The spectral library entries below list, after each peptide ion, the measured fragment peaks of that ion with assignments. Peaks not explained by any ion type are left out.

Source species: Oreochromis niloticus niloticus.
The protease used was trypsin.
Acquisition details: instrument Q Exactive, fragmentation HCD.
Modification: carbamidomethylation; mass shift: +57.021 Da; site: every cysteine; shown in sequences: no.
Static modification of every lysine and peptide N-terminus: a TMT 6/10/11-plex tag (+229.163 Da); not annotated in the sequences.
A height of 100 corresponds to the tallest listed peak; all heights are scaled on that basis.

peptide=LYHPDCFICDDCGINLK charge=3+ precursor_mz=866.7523
(1323.623, 19) "y9+"|(1275.642, 11) "b8+"|(1163.588, 11) "y8+"|(1162.556, 11) "b7+"|(1134.565, 7) "a7+"|(1048.566, 16) "y7+"|(933.539, 16) "y6+"|(855.456, 14) "b5+"|
(833.367, 11) "b11++"|(775.855, 5) "b10++"|(773.508, 30) "y5+"|(716.486, 11) "y4+"|(643.376, 94) "b3+"|(638.324, 12) "b8++"|(615.382, 31) "a3+"|(603.402, 76) "y3+"|
(586.376, 7) "y3-NH3+"|(581.781, 37) "b7++"|(520.186, 15) "internal PDCF"|(508.246, 56) "b6++"|(506.317, 57) "b2+"|(489.359, 37) "y2+"|(478.324, 6) "a2+"|(428.231, 71) "b5++"|
(391.091, 12) "internal CDD"|(376.275, 94) "y1+"|(373.117, 25) "internal PDC"|(343.254, 30) "b1+"|(322.191, 10) "b3++"|(315.259, 12) "a1+"|(308.107, 6) "internal CF"|(280.111, 10) "internal CF-CO"|
(276.065, 11) "internal DC"|(230.170, 100) "cleaved tag"|(218.060, 5) "internal CG"|(213.087, 19) "internal PD"|(136.076, 6) "imm Y"|(133.043, 22) "imm C(cam)"|(120.081, 17) "imm F"|(110.071, 32) "imm H"
Posterior probability: 99%

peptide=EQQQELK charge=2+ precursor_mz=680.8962
(1002.576, 4) "y6+"|(985.520, 9) "b6+"|(874.513, 3) "y5+"|(872.434, 13) "b5+"|(746.461, 10) "y4+"|(743.389, 10) "b4+"|(672.886, 16) "prec-NH3++ isotope"|(672.385, 13) "prec-NH3++"|
(671.892, 3) "prec-H2O++"|(618.404, 9) "y3+"|(615.330, 4) "b3+"|(587.337, 4) "a3+"|(489.361, 14) "y2+"|(487.273, 13) "b2+"|(459.278, 3) "a2+"|(376.277, 26) "y1+"|
(359.213, 20) "b1+"|(331.219, 10) "a1+"|(230.171, 100) "cleaved tag"|(101.072, 4) "imm Q"
Posterior probability: 99%